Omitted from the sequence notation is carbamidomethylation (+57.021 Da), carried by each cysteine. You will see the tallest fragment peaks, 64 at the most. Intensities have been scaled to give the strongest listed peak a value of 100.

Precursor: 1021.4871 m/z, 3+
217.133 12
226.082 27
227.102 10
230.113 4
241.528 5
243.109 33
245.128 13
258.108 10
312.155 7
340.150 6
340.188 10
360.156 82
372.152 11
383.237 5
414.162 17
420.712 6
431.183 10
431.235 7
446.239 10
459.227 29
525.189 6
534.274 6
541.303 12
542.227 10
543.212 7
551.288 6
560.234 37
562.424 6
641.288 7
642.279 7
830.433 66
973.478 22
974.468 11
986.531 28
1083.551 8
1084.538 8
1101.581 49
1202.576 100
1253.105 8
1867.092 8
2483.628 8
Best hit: TSNQEVPFDVPELWFGDDRPSLSPSSR
Confidence: 0.90
PTMs: none
Chemical formula: C135H200N36O46
Calculated mass: 3061.4417 Da
Protein: Leucine-rich PPR motif-containing protein, mitochondrial (Lrpprc, Q6PB66)
Species: Mus musculus
Observed mass: 3061.439 Da
Fragment matches:
- 446.239: y4
- 830.433: y8
- 986.531: y9
- 1101.581: y10
- 551.288: y10++
- 973.478: y17++
- 1202.576: y21++
- 431.183: b4
- 560.234: b5
- 245.128: y2-NH3
- 1083.551: y10-H2O
- 1084.538: y10-NH3
- 414.162: b4-NH3
- 542.227: b5-H2O
- 543.212: b5-NH3
- 641.288: b6-H2O
- 642.279: b6-NH3
- 227.102: int PE
- 230.113: int QE-CO
- 243.109: int NQ
- 258.108: int QE
- 312.155: int DVP
- 340.188: int PEL
- 360.156: int PFD
- 372.152: int NQE
- 459.227: int VPFD

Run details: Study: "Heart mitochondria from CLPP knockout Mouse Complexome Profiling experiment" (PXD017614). The specimen is from Mus musculus. Sample details: material: heart mitochondria; extract: digitonin, BN-PAGE gel slices. The protein sample was treated with trypsin for digestion. Instrument used: Q Exactive. Charge deconvolution was applied to those fragments whose charge was readable.